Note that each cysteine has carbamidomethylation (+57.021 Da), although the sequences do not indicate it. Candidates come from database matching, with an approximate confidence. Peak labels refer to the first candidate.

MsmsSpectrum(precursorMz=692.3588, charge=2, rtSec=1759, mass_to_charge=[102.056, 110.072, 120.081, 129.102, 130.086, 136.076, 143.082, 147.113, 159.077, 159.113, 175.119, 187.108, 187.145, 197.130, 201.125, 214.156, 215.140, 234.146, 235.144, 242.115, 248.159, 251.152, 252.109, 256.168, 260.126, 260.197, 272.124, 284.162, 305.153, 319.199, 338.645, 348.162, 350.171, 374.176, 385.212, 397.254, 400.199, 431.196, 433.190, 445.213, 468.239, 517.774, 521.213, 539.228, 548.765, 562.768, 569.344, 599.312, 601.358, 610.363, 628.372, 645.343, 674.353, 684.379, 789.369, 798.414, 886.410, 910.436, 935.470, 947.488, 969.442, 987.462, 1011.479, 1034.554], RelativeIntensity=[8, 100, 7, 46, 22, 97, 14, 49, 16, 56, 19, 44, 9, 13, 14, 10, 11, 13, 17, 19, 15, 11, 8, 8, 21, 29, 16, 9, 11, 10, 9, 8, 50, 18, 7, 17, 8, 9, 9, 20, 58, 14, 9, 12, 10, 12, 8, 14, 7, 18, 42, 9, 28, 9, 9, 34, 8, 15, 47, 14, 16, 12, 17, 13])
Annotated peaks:
- imm. H, 110.072
- imm. Y, 136.076
- y8^2, 468.239
- a2, 159.113
- b3, 350.171
- y1, 147.113
- y8, 935.470
- y1-H2O, 129.102
- b2, 187.108
- y7, 798.414
- y2, 260.197
- y1-NH3, 130.086
- y3, 397.254
- b9-H2O, 969.442
- y9^2, 517.774
- y10^2, 599.312
- y9, 1034.554
- b10^2, 562.768
- b9, 987.462
- int(HL), 251.152
- y6, 684.379
- int(HN), 252.109
- int(YVH), 400.199
- y5, 569.344
- b8, 886.410
Ranking:
* SVYVHNDATHLK | 0.99
PTMs: none
Elemental formula: C61H94N18O19
Calculated monoisotopic mass: 1382.6943 Da
Precursor mass error: +6.3 ppm
Share of listed intensity explained: 59%
Neutral mass: 1382.703 Da
Stretches of unproven order: S1-V2

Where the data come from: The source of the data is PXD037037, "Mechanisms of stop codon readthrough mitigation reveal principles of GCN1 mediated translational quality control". Species in the dataset: Caenorhabditis elegans and Homo sapiens. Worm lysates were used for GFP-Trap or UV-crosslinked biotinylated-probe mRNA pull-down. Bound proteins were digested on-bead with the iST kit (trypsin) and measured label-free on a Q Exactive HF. Digestion protease: trypsin. Setup: Q Exactive HF, HCD.